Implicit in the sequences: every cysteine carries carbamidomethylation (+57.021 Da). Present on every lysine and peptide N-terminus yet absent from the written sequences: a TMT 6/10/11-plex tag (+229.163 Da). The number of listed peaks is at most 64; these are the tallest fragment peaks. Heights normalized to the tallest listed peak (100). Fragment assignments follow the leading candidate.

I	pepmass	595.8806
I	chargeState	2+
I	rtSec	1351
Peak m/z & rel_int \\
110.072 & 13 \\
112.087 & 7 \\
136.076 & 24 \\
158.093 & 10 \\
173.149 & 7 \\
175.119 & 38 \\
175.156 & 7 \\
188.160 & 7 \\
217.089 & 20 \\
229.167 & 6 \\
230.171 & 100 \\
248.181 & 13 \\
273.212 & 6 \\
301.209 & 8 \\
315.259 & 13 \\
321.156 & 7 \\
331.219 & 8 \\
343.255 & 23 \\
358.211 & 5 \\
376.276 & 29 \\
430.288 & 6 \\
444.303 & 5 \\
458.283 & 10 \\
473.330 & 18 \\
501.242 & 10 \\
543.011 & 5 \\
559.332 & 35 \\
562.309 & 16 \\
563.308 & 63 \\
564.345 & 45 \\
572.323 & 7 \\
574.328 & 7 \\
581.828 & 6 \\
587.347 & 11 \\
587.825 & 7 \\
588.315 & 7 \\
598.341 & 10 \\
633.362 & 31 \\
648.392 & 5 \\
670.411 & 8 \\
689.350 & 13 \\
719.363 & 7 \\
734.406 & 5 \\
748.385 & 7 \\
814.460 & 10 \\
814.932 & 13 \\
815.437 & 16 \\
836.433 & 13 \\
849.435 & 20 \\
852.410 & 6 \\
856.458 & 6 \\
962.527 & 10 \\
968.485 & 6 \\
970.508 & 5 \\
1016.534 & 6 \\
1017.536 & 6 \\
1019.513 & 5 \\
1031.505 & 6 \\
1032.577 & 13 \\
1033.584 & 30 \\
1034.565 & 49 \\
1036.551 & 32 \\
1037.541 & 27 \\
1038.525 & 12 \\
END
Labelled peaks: 230.171 whole tag | 376.276 y1 | 331.219 b1 | 430.288 b2 | 648.392 y4
Shortlist:
- TVINSAK (fairly high)
Chemical formula: C47[13C]8H97N11[15N]2O15
Calculated mass: 1189.7436 Da
Explained intensity: 15%
Bonds covered: 4 of 6
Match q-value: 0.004
Source protein: DNA (cytosine-5)-methyltransferase 1 (Dnmt1, Q9Z330)
Protein positions: 607-613
Organism: Rattus norvegicus
Stretches of unproven order: N4-A6

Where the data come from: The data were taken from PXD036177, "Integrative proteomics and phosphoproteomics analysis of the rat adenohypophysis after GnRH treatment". Species of origin: Rattus norvegicus. Sample details: material: adenohypophysis; multiplexed conditions: negative control and GnRH (gonadorelin) treated. The proteins were cleaved with trypsin. Fragmentation by HCD; spectra measured on Q Exactive HF.